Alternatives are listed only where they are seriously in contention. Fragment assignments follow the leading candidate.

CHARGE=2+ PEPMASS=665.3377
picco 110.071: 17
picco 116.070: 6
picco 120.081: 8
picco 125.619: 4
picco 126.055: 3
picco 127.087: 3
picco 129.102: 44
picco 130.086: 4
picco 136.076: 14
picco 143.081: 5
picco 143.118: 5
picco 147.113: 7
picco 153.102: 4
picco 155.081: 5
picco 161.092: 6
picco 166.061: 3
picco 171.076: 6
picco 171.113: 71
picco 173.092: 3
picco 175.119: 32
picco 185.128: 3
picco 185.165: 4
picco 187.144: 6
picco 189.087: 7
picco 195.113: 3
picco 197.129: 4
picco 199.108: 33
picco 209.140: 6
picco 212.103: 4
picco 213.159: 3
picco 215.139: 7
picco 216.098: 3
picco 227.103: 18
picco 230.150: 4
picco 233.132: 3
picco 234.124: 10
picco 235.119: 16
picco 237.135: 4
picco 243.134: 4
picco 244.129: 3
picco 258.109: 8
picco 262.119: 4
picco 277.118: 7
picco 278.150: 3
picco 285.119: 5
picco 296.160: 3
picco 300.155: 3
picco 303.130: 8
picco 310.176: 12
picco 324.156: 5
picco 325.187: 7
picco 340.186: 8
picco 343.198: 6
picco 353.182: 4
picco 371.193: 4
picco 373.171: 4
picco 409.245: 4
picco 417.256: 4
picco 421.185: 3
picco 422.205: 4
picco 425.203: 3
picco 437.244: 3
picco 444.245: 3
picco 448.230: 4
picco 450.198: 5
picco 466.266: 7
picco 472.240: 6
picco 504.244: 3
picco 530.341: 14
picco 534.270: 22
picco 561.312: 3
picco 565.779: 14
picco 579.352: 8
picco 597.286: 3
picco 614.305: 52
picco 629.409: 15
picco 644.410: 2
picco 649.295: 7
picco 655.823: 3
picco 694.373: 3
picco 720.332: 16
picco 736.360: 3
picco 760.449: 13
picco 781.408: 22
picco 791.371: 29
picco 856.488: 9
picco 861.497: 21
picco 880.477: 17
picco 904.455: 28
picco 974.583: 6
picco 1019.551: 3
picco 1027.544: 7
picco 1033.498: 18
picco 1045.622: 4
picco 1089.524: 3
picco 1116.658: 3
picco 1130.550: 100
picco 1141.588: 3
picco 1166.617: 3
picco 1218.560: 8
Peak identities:
y1-H2O	129.10
y7	781.41
y8	880.48
Y immonium	136.08
y2	310.18
y5	579.35
F immonium	120.08
b3	303.13
y9	1027.54
y1	147.11
y4	466.27
b2	189.09
b2-H2O	171.08
a2	161.09
b3-H2O	285.12
b4	450.20
y1-NH3	130.09
y3	409.25
a4	422.21
y10	1141.59
y6	694.37
First choice: STNFVSDLGVYK [99%]
Monoisotopic mass: 1328.6612 Da
Mass error: -0.3 ppm
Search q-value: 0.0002
Specificity: one end was not made by the enzyme
Residues whose order the peaks leave open: S1-T2

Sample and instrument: Protein cleavage by trypsin. Mass spectrometer Orbitrap Exploris 480, fragmentation HCD.